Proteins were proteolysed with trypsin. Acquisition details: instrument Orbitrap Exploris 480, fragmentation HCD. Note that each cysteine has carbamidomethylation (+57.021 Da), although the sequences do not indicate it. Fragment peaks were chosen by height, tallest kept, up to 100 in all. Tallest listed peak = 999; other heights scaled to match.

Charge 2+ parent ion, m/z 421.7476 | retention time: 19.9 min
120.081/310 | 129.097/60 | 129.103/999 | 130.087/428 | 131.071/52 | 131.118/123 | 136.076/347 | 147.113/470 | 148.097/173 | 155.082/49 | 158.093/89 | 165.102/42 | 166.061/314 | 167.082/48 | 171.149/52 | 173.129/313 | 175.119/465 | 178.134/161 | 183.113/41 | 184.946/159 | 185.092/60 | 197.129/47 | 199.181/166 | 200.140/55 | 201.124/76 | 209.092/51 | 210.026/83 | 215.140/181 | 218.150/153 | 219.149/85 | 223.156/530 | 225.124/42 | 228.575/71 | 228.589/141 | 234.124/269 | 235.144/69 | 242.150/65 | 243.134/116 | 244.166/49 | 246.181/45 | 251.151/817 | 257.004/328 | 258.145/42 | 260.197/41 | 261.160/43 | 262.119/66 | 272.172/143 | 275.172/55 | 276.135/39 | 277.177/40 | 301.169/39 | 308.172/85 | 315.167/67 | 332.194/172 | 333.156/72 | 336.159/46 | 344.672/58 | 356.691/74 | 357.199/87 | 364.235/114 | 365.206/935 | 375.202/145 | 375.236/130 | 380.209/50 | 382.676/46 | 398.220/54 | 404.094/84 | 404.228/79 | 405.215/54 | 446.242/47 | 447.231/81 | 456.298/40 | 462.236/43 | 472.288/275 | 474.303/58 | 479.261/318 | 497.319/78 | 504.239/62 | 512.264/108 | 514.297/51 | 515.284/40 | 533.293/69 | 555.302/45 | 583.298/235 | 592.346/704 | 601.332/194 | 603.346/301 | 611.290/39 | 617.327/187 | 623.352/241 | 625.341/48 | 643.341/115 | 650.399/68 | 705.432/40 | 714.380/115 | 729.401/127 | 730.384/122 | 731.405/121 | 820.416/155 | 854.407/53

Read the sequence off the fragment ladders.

The 2+ precursor ion, m/z 421.7476, has neutral mass 841.481 Da.

y series, C-terminal end first, starting from the mass of water plus a proton (19.018):
y1 147.113: +128.095 = K
y2 218.150: +71.037 = A
y3 332.194: +114.044 = N
y4 479.261: +147.067 = F
y5 592.346: +113.085 = L/I
y6 729.401: +137.055 = H
Going from the last y ion to the whole peptide (MH+): 113.09 = L/I

For the b series, read from the N-terminus and start from a proton (1.007):
b2 251.151: +250.144 = a gap that fits H + L/I (order open)
b3 364.235: +113.084 = L/I
b5 625.341: +261.106 = a gap that fits F + N (order open)
Step from the last b ion to MH+ less water: 199.14 = a gap that fits A + K (order open)

matched_peptide = LHIFNAK; calculated_mass = 841.481 Da. These steps cannot tell L from I.

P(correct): 0.99
Explained peaks: {"147.11": "y1", "218.15": "y2", "332.19": "y3", "479.26": "y4", "592.35": "y5", "729.40": "y6", "365.21": "y6++", "251.15": "b2", "364.24": "b3", "625.34": "b5", "129.10": "y1-H2O", "130.09": "y1-NH3", "200.14": "y2-H2O", "201.12": "y2-NH3", "315.17": "y3-NH3", "462.24": "y4-NH3", "356.69": "y6-NH3++", "223.16": "a2", "333.16": "int. FNA", "375.20": "int. IFN", "398.22": "int. HIF", "446.24": "int. IFNA", "512.26": "int. HIFN", "120.08": "F immonium"}